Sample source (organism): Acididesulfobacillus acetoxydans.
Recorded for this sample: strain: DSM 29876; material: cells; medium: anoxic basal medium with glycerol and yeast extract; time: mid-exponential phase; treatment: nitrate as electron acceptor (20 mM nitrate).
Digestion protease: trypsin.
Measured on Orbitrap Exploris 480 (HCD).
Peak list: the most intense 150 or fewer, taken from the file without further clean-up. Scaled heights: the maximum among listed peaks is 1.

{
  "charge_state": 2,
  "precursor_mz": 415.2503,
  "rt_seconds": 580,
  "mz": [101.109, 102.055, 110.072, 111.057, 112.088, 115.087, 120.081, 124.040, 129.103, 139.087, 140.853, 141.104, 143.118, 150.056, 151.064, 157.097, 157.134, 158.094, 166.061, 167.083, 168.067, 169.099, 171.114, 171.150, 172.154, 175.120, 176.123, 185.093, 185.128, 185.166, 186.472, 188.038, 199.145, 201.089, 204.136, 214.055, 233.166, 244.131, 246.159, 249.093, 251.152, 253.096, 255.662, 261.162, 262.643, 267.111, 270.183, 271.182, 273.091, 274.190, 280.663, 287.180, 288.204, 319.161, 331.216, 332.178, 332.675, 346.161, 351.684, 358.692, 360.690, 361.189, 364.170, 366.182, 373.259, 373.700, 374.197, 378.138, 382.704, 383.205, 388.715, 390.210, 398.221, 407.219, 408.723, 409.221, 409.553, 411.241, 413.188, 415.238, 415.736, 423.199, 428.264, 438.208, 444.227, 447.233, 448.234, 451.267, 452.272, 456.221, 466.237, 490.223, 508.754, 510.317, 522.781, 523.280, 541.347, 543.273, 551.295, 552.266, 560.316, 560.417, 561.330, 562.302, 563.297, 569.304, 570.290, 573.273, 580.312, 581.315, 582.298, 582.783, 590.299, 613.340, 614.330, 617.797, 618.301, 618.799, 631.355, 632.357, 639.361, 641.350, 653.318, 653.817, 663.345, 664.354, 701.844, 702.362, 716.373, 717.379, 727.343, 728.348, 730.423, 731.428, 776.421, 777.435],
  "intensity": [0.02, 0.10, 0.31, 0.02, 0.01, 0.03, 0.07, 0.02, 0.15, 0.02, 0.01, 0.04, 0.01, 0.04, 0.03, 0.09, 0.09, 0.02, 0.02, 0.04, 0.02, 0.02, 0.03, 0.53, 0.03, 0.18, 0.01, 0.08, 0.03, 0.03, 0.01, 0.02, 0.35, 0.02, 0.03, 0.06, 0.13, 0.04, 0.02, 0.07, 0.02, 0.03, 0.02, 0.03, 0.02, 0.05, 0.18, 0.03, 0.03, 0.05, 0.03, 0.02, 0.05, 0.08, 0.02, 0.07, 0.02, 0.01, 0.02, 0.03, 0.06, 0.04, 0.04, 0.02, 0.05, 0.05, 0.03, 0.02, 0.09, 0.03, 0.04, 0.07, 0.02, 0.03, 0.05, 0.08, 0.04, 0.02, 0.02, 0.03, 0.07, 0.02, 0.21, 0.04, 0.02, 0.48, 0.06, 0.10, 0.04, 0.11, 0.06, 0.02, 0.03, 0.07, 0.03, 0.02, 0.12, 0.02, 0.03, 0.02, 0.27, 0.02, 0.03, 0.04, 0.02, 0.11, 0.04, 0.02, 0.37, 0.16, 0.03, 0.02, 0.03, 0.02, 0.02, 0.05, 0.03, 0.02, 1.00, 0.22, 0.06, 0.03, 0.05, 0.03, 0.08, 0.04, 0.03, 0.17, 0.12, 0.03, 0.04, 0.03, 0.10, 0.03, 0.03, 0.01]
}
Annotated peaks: 175.12 y1, 390.21 y4, 447.23 y5, 560.32 y6, 280.66 y6^2, 631.36 y7, 730.42 y8, 199.15 b2, 270.18 b3, 158.09 y1-NH3, 613.34 y7-H2O, 614.33 y7-NH3, 171.15 a2, 112.09 immonium R-NH3, 172.15 a2 M+1, 176.12 y1 M+1, 448.23 y5 M+1, 632.36 y7 M+1, 731.43 y8 M+1
Candidate: VVALGGTGR
Confidence in the match: 0.99
Not ruled out: none
PTMs: none
Formula: C35H64N12O11
Residues the ladder does not order: G6-G8